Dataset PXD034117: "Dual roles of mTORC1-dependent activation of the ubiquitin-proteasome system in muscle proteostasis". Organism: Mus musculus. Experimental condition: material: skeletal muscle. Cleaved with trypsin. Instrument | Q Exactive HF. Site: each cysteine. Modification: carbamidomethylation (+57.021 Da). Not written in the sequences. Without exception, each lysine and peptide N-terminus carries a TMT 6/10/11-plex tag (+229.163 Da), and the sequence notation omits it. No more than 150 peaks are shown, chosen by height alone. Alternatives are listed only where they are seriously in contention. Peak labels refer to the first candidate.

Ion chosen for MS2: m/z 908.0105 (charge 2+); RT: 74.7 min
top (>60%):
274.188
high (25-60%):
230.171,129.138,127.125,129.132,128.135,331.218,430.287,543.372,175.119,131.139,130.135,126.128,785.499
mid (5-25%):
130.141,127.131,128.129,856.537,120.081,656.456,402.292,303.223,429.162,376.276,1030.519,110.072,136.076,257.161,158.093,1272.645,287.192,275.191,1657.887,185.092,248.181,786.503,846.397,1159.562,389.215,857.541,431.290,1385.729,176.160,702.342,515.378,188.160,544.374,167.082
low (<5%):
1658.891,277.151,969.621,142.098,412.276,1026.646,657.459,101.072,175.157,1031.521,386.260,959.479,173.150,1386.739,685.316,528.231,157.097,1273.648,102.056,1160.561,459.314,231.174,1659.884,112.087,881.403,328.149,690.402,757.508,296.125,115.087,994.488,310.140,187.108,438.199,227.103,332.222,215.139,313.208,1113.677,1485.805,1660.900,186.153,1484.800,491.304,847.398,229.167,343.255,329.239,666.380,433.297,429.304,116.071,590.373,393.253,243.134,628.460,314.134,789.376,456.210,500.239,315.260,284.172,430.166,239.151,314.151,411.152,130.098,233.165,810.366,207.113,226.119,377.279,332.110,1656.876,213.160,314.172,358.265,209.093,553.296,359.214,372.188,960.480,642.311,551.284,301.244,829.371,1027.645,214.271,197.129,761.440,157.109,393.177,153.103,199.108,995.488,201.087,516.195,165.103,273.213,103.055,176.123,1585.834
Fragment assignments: 175.119 (y1), 274.188 (y2), 389.215 (y3), 702.342 (y6), 789.376 (y7), 846.397 (y8), 959.479 (y9), 1030.519 (y10), 1159.562 (y11), 1272.645 (y12), 1385.729 (y13), 1484.800 (y14), 331.218 (b1), 430.287 (b2), 543.372 (b3), 656.456 (b4), 785.499 (b5), 856.537 (b6), 969.621 (b7), 1026.646 (b8), 1113.677 (b9), 157.109 (y1-H2O), 158.093 (y1-NH3), 257.161 (y2-NH3), 372.188 (y3-NH3), 685.316 (y6-NH3), 829.371 (y8-NH3), 412.276 (b2-H2O), 303.223 (a1), 402.292 (a2), 515.378 (a3), 628.460 (a4), 757.508 (a5), 157.097 (int(SP-CO)), 167.082 (int(SP-H2O)), 185.092 (int(SP)), 201.087 (int(EA)), 213.160 (int(VL)), 215.139 (int(LE-CO)), 243.134 (int(LE)), 296.125 (int(PSE-H2O)), 314.134 (int(PSE)), 314.172 (int(LEA)), 332.110 (int(SED)), 429.162 (int(PSED)), 528.231 (int(PSEDV)), 102.056 (imm E), 112.087 (imm R-NH3), 230.171 (cleaved tag), 126.128 (reporter ion), 127.125 (reporter ion), 127.131 (reporter ion), 128.129 (reporter ion), 128.135 (reporter ion), 129.132 (reporter ion), 129.138 (reporter ion), 130.135 (reporter ion), 130.141 (reporter ion), 131.139 (reporter ion), 176.123 (y1 iso1), 231.174 (cleaved tag iso1), 275.191 (y2 iso1), 332.222 (b1 iso1), 430.166 (int(PSED) iso1), 431.290 (b2 iso1), 544.374 (b3 iso1), 657.459 (b4 iso1), 786.503 (b5 iso1), 847.398 (y8 iso1), 857.541 (b6 iso1), 960.480 (y9 iso1), 1027.645 (b8 iso1), 1031.521 (y10 iso1), 1160.561 (y11 iso1), 1273.648 (y12 iso1), 1386.739 (y13 iso1), 1485.805 (y14 iso1)
Candidate peptides:
* TVLLEALGSPSEDVR, almost certain
PTMs: only the fixed ones; Elemental formula: C76[13C]4H136N19[15N]O27; Monoisotopic mass: 1813.9988 Da; Precursor error: +4.2 ppm; Matched intensity: 80%; Bonds covered: 12 of 14; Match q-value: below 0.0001; Source protein: Cullin-associated NEDD8-dissociated protein 2 (Cand2, Q6ZQ73); Species: Mus musculus; Residues whose order the peaks leave open: P10-E12